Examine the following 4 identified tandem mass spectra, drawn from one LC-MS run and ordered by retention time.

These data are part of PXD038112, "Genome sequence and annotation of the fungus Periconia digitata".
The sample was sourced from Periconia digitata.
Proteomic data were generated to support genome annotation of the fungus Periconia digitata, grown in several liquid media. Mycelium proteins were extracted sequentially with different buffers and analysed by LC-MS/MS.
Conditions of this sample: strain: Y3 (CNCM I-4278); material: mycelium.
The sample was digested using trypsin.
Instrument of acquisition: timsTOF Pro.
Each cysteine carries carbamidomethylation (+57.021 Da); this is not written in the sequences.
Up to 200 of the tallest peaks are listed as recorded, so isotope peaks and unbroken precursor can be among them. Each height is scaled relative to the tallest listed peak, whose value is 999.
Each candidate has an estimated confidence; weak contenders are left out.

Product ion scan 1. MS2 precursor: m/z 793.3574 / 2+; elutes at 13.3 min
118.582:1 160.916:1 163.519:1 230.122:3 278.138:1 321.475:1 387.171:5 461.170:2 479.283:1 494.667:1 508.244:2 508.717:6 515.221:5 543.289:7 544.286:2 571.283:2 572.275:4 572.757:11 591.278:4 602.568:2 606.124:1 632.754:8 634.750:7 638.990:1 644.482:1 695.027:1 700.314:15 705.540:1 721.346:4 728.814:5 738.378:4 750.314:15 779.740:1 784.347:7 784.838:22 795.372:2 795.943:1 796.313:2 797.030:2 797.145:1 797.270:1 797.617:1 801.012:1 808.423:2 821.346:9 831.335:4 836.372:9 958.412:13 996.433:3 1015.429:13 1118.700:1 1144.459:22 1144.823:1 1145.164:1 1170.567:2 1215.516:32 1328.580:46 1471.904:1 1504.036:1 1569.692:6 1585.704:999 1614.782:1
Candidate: WALAEGHACEQSAR - confident, 99%
Formula: C66H100N22O22S
Backbone bonds with an ion: 9 of 13
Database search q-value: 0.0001
Peak labels: a5 = 543.289, b5 = 571.283, y5-H2O = 572.275, y13^2 = 700.314, y6 = 750.314, p-H2O^2 = 784.347, p-NH3^2 = 784.838, y7 = 821.346, y8 = 958.412, b9 = 996.433, y9 = 1015.429, y10 = 1144.459, y11 = 1215.516, y12 = 1328.580, p = 1585.704

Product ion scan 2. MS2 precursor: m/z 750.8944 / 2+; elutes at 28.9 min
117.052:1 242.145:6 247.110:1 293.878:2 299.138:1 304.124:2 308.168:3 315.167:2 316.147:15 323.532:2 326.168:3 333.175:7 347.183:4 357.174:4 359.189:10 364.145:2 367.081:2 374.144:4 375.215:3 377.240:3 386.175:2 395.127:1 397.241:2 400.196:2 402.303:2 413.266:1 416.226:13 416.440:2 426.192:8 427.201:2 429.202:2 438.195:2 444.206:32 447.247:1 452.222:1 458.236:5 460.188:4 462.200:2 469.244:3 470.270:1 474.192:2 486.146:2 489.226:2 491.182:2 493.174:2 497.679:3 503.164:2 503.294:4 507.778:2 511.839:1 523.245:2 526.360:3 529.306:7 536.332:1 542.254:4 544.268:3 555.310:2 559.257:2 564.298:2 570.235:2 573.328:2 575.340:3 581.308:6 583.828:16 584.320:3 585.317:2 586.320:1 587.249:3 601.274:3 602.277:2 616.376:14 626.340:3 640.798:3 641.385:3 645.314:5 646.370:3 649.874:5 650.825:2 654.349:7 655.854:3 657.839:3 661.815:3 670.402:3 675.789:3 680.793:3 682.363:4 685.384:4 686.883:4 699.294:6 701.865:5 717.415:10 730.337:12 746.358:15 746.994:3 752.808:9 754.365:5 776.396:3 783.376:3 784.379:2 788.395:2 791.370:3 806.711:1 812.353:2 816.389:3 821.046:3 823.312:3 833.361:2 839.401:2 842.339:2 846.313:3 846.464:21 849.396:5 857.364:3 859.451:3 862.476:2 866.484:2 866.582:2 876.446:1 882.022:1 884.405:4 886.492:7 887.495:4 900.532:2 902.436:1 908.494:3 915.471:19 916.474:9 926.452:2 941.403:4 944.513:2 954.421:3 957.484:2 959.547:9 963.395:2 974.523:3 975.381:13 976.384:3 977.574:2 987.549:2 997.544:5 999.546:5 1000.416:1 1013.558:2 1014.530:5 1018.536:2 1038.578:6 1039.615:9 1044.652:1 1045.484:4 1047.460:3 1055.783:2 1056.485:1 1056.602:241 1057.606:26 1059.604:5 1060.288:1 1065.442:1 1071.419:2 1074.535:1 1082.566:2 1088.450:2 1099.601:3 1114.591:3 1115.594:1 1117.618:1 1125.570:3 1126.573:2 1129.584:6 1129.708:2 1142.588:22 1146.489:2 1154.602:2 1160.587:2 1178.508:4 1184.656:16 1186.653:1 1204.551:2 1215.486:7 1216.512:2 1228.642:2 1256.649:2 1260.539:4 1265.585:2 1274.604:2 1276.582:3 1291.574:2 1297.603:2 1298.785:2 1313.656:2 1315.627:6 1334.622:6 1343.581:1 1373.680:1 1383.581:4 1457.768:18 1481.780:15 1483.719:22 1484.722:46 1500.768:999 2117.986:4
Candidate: SDLQPIETIQTVR picked at isotope +1 - fairly confident, 90%
Formula: C64H110N18O23
Backbone bonds with an ion: 8 of 12
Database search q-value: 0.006
Peak labels: b3 = 316.147, internal DLQ = 357.174, b4-H2O = 426.192, b4 = 444.206, y4 = 503.294, b5-H2O = 523.245, y10-H2O^2 = 583.828, y10-NH3^2 = 584.320, y5 = 616.376, b6 = 654.349, y6 = 717.415, b7 = 783.376, b7 M+1 = 784.379, y7 = 846.464, y8 = 959.547, y9-H2O = 1038.578, y9 = 1056.602, y9 M+1 = 1057.606, b10 = 1125.570, b10 M+1 = 1126.573, y10 = 1184.656

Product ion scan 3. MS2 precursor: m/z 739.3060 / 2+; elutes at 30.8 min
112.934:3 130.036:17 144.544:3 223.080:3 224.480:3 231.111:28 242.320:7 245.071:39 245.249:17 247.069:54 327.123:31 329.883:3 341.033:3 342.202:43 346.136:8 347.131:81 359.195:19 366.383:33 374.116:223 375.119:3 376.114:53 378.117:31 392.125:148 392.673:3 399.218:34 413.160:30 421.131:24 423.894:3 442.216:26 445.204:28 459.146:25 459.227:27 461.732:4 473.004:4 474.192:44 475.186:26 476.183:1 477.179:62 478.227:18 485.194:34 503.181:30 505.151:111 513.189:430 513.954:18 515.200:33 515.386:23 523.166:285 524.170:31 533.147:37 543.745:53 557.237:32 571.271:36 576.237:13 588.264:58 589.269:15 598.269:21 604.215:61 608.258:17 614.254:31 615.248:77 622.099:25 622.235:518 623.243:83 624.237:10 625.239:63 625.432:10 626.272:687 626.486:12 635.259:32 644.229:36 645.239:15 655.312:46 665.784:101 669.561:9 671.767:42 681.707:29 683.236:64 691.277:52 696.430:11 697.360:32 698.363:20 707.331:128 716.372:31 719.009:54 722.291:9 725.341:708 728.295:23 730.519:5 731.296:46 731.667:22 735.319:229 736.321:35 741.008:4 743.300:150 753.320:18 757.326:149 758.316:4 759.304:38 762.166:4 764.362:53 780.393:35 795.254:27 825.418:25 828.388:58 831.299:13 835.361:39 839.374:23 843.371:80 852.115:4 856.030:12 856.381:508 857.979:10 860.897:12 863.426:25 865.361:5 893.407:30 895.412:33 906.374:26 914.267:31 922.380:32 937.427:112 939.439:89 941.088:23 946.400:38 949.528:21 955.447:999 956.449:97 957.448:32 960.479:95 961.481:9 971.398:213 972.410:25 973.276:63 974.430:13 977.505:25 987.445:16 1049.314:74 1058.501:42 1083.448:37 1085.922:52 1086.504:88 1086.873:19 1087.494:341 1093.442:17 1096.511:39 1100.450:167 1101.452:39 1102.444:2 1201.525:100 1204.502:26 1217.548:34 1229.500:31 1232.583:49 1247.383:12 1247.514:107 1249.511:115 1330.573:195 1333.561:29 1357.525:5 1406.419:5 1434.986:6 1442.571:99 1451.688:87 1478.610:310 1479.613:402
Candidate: MVPGGDGEIVMDEE - confident, 99%
Formula: C60H96N14O25S2
Backbone bonds with an ion: 11 of 13
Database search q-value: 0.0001
Peak labels: b2 = 231.111, internal EIV = 342.202, y3-H2O = 374.116, y3-H2O M+1 = 375.119, internal MDE = 376.114, y3 = 392.125, b5 = 442.216, internal IVMD = 459.227, internal VMDE = 475.186, y4-H2O = 505.151, internal PGGDGE = 513.189, y4 = 523.166, y4 M+1 = 524.170, b6 = 557.237, y5-H2O = 604.215, b7 = 614.254, y5 = 622.235, y5 M+1 = 623.243, y6 = 735.319, y6 M+1 = 736.321, b8 = 743.300, a9 = 828.388, b9 = 856.381, b10-H2O = 937.427, b10 = 955.447, b10 M+1 = 956.449, b10 M+2 = 957.448, a11 = 1058.501, b11 = 1086.504, y10 = 1093.442, b12 = 1201.525, y12-H2O = 1229.500, y12 = 1247.514, b13 = 1330.573

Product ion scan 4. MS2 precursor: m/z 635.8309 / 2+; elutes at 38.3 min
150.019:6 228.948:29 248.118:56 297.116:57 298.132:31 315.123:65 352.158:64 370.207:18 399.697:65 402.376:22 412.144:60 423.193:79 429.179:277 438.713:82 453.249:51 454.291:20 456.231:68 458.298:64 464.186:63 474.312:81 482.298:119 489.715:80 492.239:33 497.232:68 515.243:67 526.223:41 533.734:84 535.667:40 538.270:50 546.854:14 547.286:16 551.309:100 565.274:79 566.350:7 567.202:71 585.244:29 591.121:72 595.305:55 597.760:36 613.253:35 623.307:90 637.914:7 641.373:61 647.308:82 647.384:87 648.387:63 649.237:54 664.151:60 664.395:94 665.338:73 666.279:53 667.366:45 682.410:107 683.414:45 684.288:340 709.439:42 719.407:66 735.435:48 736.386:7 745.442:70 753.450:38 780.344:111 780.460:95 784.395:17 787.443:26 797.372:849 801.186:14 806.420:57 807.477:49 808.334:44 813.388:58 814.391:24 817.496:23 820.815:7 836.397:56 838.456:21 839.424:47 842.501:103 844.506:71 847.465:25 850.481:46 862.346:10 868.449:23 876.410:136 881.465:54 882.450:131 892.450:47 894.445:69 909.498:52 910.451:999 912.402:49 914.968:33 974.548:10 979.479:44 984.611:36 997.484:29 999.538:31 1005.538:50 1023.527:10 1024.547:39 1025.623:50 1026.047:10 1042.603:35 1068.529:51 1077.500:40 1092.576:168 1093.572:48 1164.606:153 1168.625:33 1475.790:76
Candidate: DQANPSALILSAA - confident, 99%
Formula: C54H91N15O20
Backbone bonds with an ion: 8 of 12
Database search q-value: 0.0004
Peak labels: y3 = 248.118, b3-H2O = 297.116, b3 = 315.123, b4-NH3 = 412.144, b4 = 429.179, internal PSALI = 482.298, b5 = 526.223, b6 = 613.253, b7-H2O = 666.279, b7 = 684.288, y8 = 745.442, b8-NH3 = 780.344, b8 = 797.372, y9 = 842.501, b9-H2O = 892.450, b9 = 910.451, b10-H2O = 1005.538, b10 = 1023.527, b11-H2O = 1092.576, b11-H2O M+1 = 1093.572